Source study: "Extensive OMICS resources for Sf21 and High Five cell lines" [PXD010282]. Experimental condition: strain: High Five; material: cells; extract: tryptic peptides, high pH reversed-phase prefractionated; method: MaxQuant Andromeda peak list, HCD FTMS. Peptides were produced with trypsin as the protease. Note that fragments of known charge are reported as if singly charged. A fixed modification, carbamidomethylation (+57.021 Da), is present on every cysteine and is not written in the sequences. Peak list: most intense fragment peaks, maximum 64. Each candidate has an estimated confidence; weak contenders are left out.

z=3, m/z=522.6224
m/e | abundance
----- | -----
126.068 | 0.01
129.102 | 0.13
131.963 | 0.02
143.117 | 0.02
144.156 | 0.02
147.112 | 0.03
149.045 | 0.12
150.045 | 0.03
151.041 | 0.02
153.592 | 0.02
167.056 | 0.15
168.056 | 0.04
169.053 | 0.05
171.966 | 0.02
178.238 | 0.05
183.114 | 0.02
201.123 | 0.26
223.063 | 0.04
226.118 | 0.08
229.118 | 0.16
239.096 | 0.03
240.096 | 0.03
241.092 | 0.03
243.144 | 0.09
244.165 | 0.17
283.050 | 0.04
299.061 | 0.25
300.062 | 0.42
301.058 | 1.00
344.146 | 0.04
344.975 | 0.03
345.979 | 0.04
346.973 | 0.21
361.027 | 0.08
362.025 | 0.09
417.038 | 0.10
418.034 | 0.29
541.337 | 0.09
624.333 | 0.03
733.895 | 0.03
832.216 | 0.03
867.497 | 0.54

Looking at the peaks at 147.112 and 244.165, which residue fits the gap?
Gap of 97.053 observed, consistent with residue mass 97.053 for proline (P).

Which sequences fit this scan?
VEDINKPASAPVTPK, probability 99%

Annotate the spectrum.
129.102: y1-18, 147.112: y1, 201.123: a2, 229.118: b2, 244.165: y2, 344.146: b3, 541.337: y5, 733.895: y14^2, 867.497: y9